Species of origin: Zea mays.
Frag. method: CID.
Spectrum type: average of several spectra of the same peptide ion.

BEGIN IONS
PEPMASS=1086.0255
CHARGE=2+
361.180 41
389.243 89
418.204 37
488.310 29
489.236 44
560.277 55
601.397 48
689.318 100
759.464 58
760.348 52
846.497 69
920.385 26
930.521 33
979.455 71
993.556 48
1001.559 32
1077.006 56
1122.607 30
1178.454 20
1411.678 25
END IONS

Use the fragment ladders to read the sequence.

The precursor is at m/z 1086.0255, its charge is 2+, and its neutral mass is 2170.036 Da.

The y ladder begins at 19.018 (water plus a proton) and is read from the C-terminus:
y(n) 389.243: +370.225 = residues left unassigned
y(n) 488.310: +99.067 = V
y(n) 601.397: +113.087 = L/I
y(n) 759.464: +158.067 = tentatively A + S, or G + T, order unknown
y(n) 846.497: +87.033 = S
y(n) 993.556: +147.059 = F
y(n) 1122.607: +129.051 = E
y(n) 1411.678: +289.071 = tentatively C + W, order unknown
Subtract the last y ion from the whole peptide (MH+): 759.37 = residues left unassigned

b series, read from the N-terminus, starting from a proton (1.007):
b(n) 361.180: +360.173 = residues left unassigned
b(n) 418.204: +57.024 = G
b(n) 489.236: +71.032 = A
b(n) 560.277: +71.041 = A
b(n) 689.318: +129.041 = E
b(n) 760.348: +71.030 = A
b(n) 920.385: +160.037 = tentatively C + G, order unknown
b(n) 1178.454: +258.069 = perhaps E + E

b 920.385 plus y 1122.607 differs from the neutral mass plus two protons by 129.06 = E

That gives (360.173 Da)GAAEA(160.037 Da)EEFS(158.067 Da)LV(370.225 Da); these steps do not settle the rest. Leu and Ile weigh the same, so both are written L.

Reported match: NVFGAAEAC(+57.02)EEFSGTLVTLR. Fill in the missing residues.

NVF weighs 360.180, for the gap of 360.173.
C(+57.02) weighs 160.031, for the gap of 160.037.
GT weighs 158.069, for the gap of 158.067.
TLR weighs 370.233, for the gap of 370.225.
The peptide's calculated mass is 2170.036 Da.

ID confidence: confident, 99%
Interpreted peaks: b3 361.18, y3 389.24, b4 418.20, y4 488.31, b5 489.24, b6 560.28, y5 601.40, b7 689.32, y7 759.46, b8 760.35, y8 846.50, b9 920.39, y18²⁺ 979.46, y9 993.56, precursor-H2O²⁺ 1077.01, y10 1122.61, b11 1178.45, y12 1411.68